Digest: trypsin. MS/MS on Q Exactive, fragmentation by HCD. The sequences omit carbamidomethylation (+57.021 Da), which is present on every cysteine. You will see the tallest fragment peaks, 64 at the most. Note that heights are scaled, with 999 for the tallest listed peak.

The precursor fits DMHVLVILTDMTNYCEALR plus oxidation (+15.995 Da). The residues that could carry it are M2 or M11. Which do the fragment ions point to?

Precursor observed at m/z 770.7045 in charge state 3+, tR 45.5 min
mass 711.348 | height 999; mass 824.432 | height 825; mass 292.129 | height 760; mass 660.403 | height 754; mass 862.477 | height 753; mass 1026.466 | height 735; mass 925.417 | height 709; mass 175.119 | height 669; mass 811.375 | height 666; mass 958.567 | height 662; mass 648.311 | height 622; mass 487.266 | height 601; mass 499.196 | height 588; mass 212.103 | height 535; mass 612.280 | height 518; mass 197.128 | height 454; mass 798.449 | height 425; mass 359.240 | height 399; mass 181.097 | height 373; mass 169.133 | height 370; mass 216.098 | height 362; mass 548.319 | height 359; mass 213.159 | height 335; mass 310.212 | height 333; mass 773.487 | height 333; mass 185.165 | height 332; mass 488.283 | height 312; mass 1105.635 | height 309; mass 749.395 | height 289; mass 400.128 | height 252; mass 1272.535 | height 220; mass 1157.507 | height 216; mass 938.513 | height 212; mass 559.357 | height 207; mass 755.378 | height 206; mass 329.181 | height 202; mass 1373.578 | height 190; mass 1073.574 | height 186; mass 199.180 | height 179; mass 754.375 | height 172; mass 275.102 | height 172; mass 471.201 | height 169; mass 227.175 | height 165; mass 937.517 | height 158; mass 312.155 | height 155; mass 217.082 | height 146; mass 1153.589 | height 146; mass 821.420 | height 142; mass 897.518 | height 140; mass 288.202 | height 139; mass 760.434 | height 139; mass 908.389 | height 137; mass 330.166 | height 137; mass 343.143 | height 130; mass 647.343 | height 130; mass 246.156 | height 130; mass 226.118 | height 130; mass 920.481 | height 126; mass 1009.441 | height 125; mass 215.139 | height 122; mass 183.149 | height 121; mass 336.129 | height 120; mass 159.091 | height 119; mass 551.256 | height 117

A fit to b4 at 499.196, b6 at 711.348 and b7 at 824.432 is obtained with M2 and not with M11. The peptide is DM[Oxidation]HVLVILTDMTNYCEALR, with the modification on M2.

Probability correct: 99%
Assigned peaks: b6 711.348; b7 824.432; y8 1026.466; y7 925.417; y1 175.119; y6 811.375; y5 648.311; b4 499.196; b5 612.280; int(LT-H2O) 197.128; y3 359.240; int(TN) 216.098; y4 488.283; b3 400.128; y10 1272.535; y9 1157.507; y11 1373.578; int(IL-CO) 199.180; a4 471.201; int(IL) 227.175; b8 937.517; int(LTD-H2O) 312.155; int(TD) 217.082; b10 1153.589; y2 288.202; b7-CH4SO 760.434; y7-NH3 908.389; int(LTD) 330.166; y8-NH3 1009.441; int(LT) 215.139; b3-CH4SO 336.129
Probable second peptide in the scan: VIVAHDNIPNMFGQITSLIAR [z=3] - b2 213.159; y2 246.156; y5 559.357; y6 660.403; b7 749.395; y7 773.487; b8 862.477; y9 958.567; b10 1073.574; y10 1105.635